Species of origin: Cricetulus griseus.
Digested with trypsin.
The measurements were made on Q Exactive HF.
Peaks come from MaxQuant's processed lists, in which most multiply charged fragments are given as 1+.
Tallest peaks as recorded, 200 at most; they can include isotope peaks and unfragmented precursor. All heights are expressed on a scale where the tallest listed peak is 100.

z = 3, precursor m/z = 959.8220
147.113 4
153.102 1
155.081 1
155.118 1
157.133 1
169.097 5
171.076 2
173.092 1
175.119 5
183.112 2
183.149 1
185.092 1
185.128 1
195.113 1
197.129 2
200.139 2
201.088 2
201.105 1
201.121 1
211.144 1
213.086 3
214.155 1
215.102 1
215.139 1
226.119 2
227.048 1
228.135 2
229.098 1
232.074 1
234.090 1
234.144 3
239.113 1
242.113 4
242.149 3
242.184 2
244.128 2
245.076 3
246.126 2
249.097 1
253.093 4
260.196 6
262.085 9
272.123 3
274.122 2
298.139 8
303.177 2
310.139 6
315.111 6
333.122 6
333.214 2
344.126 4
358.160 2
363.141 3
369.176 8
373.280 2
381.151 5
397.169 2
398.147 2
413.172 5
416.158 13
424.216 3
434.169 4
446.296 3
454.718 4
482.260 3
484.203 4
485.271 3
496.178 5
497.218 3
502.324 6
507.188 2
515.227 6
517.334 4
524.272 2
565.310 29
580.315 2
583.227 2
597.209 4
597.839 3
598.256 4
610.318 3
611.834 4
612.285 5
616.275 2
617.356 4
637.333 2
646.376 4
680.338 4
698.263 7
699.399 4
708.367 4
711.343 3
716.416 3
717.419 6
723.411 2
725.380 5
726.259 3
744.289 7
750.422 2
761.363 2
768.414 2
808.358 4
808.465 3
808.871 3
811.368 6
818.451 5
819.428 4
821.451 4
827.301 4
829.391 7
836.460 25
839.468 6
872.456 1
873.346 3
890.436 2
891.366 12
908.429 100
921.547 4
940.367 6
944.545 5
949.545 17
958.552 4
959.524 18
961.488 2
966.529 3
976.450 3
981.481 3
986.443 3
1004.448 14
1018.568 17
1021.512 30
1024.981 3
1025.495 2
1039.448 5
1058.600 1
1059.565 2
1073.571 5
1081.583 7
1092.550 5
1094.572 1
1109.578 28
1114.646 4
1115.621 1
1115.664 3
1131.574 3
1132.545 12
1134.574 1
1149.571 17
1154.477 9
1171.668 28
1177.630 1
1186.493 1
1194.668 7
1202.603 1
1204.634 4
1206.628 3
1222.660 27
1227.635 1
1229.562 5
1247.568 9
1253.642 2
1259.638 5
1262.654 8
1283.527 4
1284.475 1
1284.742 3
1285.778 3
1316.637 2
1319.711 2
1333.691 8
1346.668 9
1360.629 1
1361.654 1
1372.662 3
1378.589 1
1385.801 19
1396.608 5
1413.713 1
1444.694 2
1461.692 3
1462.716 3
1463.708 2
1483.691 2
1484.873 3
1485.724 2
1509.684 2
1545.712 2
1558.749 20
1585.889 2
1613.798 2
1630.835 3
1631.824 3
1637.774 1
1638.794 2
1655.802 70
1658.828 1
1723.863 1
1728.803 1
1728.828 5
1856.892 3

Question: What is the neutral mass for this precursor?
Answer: 2876.444 Da, i.e. (m/z − 1.00728) × 3.

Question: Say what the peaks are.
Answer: 1655.802 -> y15, 1021.512 -> y18++, 1109.578 -> b10, 1222.660 -> b11, 836.460 -> b8, 1558.749 -> y14, 949.545 -> b9, 1346.668 -> y12, 1081.583 -> a10, 1194.668 -> a11, 260.196 -> y2, 310.139 -> internal PPD, 502.324 -> y4, 818.451 -> b8-H2O, 1259.638 -> y11, 1092.550 -> b10-NH3, 1073.571 -> y9, 611.834 -> b11++, 699.399 -> b7, 617.356 -> y5, 921.547 -> a9, 147.113 -> y1, 819.428 -> b8-NH3, 716.416 -> y6, 242.149 -> internal AGL, 485.271 -> b5, 808.465 -> a8, 1461.692 -> y13, 1024.981 -> b19++, 373.280 -> y3, 1319.711 -> b12, 358.160 -> internal DEI, 397.169 -> internal PPDS, 242.184 -> y2-H2O, 183.112 -> b2-NH3, 200.139 -> b2, 1637.774 -> y15-H2O, 1202.603 -> y10, 1658.828 -> b16-NH3

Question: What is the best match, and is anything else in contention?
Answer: KAGLDITHIC(+57.02)LPPDSGEDEIVDEILK
Certainty: 0.99